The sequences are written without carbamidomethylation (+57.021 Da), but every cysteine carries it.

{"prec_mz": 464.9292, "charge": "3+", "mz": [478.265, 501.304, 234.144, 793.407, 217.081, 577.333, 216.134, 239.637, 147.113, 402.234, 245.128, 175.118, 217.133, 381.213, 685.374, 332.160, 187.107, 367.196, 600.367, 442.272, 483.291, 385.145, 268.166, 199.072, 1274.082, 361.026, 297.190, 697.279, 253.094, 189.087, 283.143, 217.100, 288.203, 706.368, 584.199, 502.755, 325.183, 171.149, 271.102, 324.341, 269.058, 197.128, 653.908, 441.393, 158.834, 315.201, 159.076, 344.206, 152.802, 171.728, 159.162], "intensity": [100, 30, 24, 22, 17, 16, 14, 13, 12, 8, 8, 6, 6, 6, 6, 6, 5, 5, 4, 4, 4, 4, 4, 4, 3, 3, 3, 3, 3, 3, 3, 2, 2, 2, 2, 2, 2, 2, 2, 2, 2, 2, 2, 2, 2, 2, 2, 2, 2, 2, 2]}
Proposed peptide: SKVSVVSEVPFSK
Confidence in the match: secure
Other candidates: none in contention
Mods: none
Chemical formula: C63H105N15O20
Mass error: -0.2 ppm
Bonds covered: 11 of 12
Taxon: Caenorhabditis elegans
Residues the ladder does not order: S1-K2
Peak annotations: y1 147.113 | y2 234.144 | y3 381.213 | y4 478.265 | y4^2+ 239.637 | y5 577.333 | y7 793.407 | b2 216.134 | b3 315.201 | b4 402.234 | b5 501.304 | b6 600.367 | b7^2+ 344.206 | b3-H2O 297.190 | b5-H2O 483.291 | int(VS) 187.107 | int(SE-CO) 189.087 | int(VP) 197.128 | int(SE-H2O) 199.072 | int(SE) 217.081 | int(PF-CO) 217.133 | int(PF) 245.128 | int(PFS) 332.160

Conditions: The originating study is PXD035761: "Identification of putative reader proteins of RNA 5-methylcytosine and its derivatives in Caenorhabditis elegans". The biological source of the sample is Caenorhabditis elegans. Cleaved with trypsin. The spectra were recorded on Q Exactive. Fragments with a clear isotope pattern were recalculated as singly charged ions.